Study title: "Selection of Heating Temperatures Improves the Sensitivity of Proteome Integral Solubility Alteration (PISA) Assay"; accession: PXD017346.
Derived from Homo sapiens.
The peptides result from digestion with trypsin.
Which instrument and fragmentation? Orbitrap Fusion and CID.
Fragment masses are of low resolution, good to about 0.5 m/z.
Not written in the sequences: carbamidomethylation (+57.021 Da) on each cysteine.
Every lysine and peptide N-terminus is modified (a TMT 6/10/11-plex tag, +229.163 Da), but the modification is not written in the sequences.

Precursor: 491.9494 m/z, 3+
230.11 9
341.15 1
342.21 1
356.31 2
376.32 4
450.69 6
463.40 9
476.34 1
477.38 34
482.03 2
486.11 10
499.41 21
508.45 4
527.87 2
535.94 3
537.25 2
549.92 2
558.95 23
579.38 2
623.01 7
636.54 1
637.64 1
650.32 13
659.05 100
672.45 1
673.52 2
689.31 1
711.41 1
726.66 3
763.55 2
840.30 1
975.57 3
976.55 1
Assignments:
| m/z | ion |
|---|---|
| 376.32 | y1 +K |
| 477.38 | y2 +T |
| 711.41 | y4 +PD[Cation:Na] |
| 579.38 | y8++ |
| 650.32 | b4 |
| 499.41 | b7++ +LPD[Cation:Na] |
| 549.92 | b8++ +T |
| 486.11 | parent-H2O+++ |
Best hit: SGYLLPDTK, carrying a sodium ion in place of a proton (+21.982 Da) at an undetermined site
ID confidence: 90%
Alternative assignments: -
Organism: Homo sapiens